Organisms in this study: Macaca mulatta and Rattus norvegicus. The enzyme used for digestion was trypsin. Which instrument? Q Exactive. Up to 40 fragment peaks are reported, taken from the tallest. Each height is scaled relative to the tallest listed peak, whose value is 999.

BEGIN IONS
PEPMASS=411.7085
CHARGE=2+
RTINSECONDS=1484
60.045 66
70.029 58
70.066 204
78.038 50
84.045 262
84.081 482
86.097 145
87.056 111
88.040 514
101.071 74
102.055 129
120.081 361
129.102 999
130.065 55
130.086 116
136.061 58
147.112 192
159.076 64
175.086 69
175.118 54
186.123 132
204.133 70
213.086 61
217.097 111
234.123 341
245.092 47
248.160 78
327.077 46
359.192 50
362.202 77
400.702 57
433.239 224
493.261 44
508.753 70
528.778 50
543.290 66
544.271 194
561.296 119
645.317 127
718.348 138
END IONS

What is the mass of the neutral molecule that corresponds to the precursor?
821.402 Da, calculated as (m/z − 1.00728) × 2.

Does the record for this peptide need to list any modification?
No, none.

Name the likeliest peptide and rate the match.
NFQANTK (0.99)

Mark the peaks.
84.05	imm Q-17
84.08	imm K-17
87.06	a1
101.07	imm Q
120.08	imm F
129.10	y1-18
130.09	y1-17
147.11	y1
234.12	a2
245.09	b2-17
248.16	y2
362.20	y3
433.24	y4
543.29	y5-18
544.27	y5-17
561.30	y5

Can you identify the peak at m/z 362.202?
The signal at m/z 362.202 is annotated y3: the last 3 residues (NTK), charge 1+.

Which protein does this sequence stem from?
DnaJ homolog subfamily C member 8 (Dnajc8, Q642C0, Rattus norvegicus), residues 225 to 231 (not unique: other genes encoding it, 2).

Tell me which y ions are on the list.
y1, y2, y3, y4 and y5.

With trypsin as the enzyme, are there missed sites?
The peptide contains none.